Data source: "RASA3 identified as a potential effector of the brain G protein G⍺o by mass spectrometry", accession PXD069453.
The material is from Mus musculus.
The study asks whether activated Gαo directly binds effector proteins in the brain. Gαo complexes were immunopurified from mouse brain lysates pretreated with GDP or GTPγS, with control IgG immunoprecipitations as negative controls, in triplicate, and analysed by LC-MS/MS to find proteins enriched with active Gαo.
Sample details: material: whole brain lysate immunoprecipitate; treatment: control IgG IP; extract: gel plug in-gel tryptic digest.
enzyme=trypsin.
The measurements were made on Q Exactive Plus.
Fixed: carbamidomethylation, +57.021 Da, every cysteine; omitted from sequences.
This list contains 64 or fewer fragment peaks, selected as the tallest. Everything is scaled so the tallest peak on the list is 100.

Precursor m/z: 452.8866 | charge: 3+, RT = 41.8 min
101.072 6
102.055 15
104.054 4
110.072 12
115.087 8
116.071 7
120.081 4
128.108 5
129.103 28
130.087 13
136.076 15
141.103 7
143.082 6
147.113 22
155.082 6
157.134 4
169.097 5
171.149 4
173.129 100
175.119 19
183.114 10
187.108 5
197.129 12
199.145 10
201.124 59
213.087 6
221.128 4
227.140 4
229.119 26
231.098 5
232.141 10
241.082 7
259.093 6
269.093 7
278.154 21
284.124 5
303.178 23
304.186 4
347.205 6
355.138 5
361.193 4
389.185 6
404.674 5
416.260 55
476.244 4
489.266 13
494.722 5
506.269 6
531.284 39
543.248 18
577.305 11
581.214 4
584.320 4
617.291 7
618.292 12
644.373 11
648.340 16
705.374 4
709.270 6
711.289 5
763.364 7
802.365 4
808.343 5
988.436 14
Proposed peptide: SLAPGECHQVMK (firm, 99%)
Modifications: only the fixed ones; Calculated mass: 1355.6326 Da; Explained intensity: 44%; Bond coverage: 6 of 11; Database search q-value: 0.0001; Protein: Microtubule-actin cross-linking factor 1, isoforms 1/2/3/4 (Macf1, Q9QXZ0); Organism: Mus musculus; Order not fixed by the main ion series: S1-L2, G5-E6, C7-V10
Matched peaks: 173.129 = a2, 201.124 = b2, 129.103 = y1-H2O, 147.113 = y1, 278.154 = y2, 543.248 = y9²⁺, 102.055 = Imm-E, 988.436 = y8, 130.087 = y1-NH3, 110.072 = Imm-H, 183.114 = b2-H2O, 101.072 = Imm-Q, 709.270 = int. PGECHQ, 284.124 = int. PGE, 494.722 = y8²⁺, 104.054 = Imm-M, 581.214 = int. PGECH, 802.365 = y6